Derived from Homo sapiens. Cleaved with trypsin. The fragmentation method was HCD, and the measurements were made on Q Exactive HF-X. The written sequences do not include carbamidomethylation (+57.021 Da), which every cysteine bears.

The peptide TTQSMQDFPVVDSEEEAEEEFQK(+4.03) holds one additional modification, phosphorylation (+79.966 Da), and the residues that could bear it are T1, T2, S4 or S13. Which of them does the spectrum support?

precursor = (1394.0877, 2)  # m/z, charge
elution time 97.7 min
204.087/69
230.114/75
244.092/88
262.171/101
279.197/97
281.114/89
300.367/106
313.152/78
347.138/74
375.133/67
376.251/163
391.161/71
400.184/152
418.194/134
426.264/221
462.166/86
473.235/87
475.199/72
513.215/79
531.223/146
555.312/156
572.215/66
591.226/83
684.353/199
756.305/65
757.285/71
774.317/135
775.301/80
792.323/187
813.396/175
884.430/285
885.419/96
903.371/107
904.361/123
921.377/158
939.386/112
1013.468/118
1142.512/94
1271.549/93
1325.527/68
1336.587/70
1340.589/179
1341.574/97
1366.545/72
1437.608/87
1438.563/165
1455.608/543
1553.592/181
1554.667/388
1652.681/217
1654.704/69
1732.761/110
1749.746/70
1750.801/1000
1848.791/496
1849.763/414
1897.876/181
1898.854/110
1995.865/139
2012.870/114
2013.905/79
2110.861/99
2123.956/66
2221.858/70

It is on S13, making the peptide TTQSMQDFPVVDS(+79.97)EEEAEEEFQK(+4.03). Looking at b7 at 792.323, y13 at 1652.681 and y15 at 1848.791, the match is with S13, not with S4. Ion(s) b7 at 792.323, y13 at 1652.681 and y15 at 1848.791: match for S13, no match for T2. The fragment evidence, b7 at 792.323, y13 at 1652.681 and y15 at 1848.791, agrees with S13 but not with T1.

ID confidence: 99%
Interpreted peaks: 230.11 -> int(TQ), 244.09 -> int(QD), 262.17 -> y2-NH3, 279.20 -> y2, 313.15 -> b3-H2O, 347.14 -> int(QSM), 375.13 -> int(MQD), 391.16 -> int(QDF), 400.18 -> b4-H2O, 418.19 -> b4, 426.26 -> y3, 462.17 -> int(SMQD), 475.20 -> int(QSMQ), 531.22 -> b5-H2O, 555.31 -> y4, 684.35 -> y5, 774.32 -> b7-H2O, 775.30 -> b7-NH3, 792.32 -> b7, 813.40 -> y6, 884.43 -> y7, 921.38 -> b8-H2O, 939.39 -> b8, 1013.47 -> y8, 1142.51 -> y9, 1271.55 -> y10, 1340.59 -> y11-H3PO4, 1438.56 -> y11, 1455.61 -> y12-H3PO4, 1553.59 -> y12, 1554.67 -> y13-H3PO4, 1652.68 -> y13, 1750.80 -> y15-H3PO4, 1848.79 -> y15, 1897.88 -> y16-H3PO4, 1995.87 -> y16, 2012.87 -> y17-H3PO4, 2110.86 -> y17, 2221.86 -> y18-NH3